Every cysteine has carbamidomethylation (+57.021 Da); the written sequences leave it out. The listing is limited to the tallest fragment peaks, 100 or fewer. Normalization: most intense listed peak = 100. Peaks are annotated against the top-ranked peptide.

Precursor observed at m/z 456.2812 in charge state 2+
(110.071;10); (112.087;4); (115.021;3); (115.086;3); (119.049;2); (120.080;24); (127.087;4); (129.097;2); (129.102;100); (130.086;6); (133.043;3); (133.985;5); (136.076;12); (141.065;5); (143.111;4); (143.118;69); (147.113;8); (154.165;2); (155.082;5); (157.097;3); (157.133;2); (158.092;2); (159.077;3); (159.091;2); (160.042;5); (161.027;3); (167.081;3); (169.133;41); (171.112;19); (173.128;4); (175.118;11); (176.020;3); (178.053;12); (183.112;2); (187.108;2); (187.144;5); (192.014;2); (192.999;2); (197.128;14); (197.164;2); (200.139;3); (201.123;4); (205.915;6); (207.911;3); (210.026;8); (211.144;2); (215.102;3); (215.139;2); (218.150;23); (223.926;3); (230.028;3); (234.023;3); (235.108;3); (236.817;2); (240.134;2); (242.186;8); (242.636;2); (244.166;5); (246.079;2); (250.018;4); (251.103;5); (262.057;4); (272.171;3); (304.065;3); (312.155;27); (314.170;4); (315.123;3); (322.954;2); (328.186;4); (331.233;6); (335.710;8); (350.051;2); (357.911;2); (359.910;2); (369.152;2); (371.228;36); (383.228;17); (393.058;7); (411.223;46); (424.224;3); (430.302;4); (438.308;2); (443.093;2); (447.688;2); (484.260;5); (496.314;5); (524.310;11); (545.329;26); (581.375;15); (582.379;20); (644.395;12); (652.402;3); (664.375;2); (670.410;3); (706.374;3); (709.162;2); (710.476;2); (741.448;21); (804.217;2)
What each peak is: y2 (218.150); y3 (331.233); y4 (430.302); y5 (545.329); y6 (644.395); y7 (741.448); y7^2+ (371.228); b2 (171.112); y2-18 (200.139); y2-17 (201.123); a2 (143.118); internal PVD (312.155); internal VDV (314.170); internal DVI (328.186); internal VPVD (411.223); internal PVDVI (524.310); internal PVDVIK (652.402)
What it could be:
1. AVPVDVIKA: 99%
Modified residues: none
Molecular formula: C42H74N10O12
Precursor mass error: -1.0 ppm
Share of listed intensity explained: 38%
Bond coverage: 6 of 8
Cleavage: one end was not made by the enzyme
Order not fixed by the main ion series: A1-V2, K8-A9

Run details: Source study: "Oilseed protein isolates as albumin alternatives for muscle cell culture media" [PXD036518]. Sample details: organism: Brassica napus; material: rapeseed protein isolate; extract: alkaline extraction, acid precipitation, soluble at pH 7.2, ultrafiltration 3 kDa. The protease here was trypsin. Fragment spectra were generated by HCD and measured on Orbitrap Exploris 480.